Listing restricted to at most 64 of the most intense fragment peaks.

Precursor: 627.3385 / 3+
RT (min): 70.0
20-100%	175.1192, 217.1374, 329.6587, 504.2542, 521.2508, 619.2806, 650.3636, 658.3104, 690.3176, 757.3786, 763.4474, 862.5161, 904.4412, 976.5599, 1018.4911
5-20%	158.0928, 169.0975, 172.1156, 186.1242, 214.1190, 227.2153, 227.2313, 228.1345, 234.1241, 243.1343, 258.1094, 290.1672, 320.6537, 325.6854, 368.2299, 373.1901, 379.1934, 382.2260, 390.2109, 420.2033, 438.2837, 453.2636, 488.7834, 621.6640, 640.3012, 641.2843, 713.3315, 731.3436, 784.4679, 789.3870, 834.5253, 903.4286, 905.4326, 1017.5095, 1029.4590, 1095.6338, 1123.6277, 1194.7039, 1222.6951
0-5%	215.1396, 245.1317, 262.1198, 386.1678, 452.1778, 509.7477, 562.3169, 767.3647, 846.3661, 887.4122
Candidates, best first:
1. APIRPDIVNFVHTNMR, 99%
Mods: none
Mass error: +2.7 ppm
Matched intensity: 69%
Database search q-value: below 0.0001
From protein: Ribosomal protein L4 (rpl4, Q7ZW95)
Location: 30-45
Species: Danio rerio
Precursor neutral mass: 1878.994 Da
Order not fixed by the main ion series: A1-P2, I3-R4, P5-D6, N14-M15
Labelled peaks: 658.3104: y5, 763.4474: b7, 976.5599: b9, 521.2508: y4, 650.3636: b6, 329.6587: y5++, 757.3786: y6, 904.4412: y7, 1018.4911: y8, 175.1192: y1, 862.5161: b8, 1123.6277: b10, 488.7834: b9++, 1095.6338: a10, 320.6537: y5-H2O++, 1222.6951: b11, 1194.7039: a11, 186.1242: internal-VN-CO, 621.6640: precursor-NH3+++, 640.3012: y5-H2O, 325.6854: b6++, 420.2033: y3, 379.1934: y6++, 641.2843: y5-NH3, 382.2260: b7++, 214.1190: internal-VN, 169.0975: b2, 438.2837: b4, 234.1241: internal-NF-CO, 834.5253: a8, 158.0928: y1-NH3, 509.7477: y8++, 562.3169: b10++, 262.1198: internal-NF

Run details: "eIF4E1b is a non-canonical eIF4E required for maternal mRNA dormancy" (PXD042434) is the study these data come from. The biological material was derived from Danio rerio. Proteolytic enzyme: trypsin. Fragmentation: HCD.